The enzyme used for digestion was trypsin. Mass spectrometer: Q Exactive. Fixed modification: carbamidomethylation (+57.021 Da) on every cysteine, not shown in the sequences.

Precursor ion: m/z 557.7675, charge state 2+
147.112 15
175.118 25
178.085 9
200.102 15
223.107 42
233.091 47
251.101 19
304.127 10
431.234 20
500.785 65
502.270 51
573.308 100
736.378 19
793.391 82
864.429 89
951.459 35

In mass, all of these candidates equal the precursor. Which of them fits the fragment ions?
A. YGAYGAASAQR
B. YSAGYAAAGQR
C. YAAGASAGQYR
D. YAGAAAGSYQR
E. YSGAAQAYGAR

Candidate B.

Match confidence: 0.99
Assigned peaks: y1+ = 175.118, y4+ = 431.234, y5+ = 502.270, y6+ = 573.308, y8+ = 793.391, y9+ = 864.429, y10+ = 951.459, b2+ = 251.101, b2-H2O+ = 233.091, b3-H2O+ = 304.127, a2+ = 223.107, internal AAG = 200.102